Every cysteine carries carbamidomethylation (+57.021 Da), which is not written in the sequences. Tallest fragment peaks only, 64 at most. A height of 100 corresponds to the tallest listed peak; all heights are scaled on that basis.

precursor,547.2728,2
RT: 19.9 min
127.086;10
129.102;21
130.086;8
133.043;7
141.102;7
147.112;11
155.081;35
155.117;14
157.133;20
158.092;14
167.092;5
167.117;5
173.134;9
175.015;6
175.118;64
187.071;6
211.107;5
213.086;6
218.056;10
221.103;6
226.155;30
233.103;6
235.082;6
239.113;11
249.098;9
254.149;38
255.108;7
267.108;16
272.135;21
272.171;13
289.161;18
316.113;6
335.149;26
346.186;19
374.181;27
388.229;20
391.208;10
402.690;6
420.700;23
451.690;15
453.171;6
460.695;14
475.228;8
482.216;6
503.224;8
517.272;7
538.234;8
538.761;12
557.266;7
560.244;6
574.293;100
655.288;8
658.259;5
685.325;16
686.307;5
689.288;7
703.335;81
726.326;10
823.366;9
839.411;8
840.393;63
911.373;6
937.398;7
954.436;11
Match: (+26)-INHEGEVNR - 90%
Modifications: an acetaldehyde adduct on the N-terminus
Monoisotopic mass: 1092.5312 Da
Intensity explained: 64%
Backbone bonds with an ion: 8 of 8
Observed mass: 1092.531 Da
Peak labels:
158.09,y1-NH3
175.12,y1
187.07,internal-EG
226.16,a2
239.11,internal-HE-CO
249.10,internal-HE-H2O
254.15,b2
267.11,internal-HE
272.14,y2-NH3
289.16,y2
316.11,internal-EGE
374.18,b3-NH3
388.23,y3
391.21,b3
420.70,y7^2+
453.17,internal-HEGE
503.22,b4-NH3
517.27,y4
538.76,precursor-NH3^2+
557.27,y5-NH3
560.24,b5-NH3
574.29,y5
685.33,y6-H2O
686.31,y6-NH3
689.29,b6-NH3
703.34,y6
823.37,y7-NH3
840.39,y7
954.44,y8

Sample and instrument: Taxonomy: Homo sapiens. The sample: strain: OCI-AML5; material: cells. The protease here was trypsin. The spectra come from Q Exactive HF, and fragmentation was by HCD.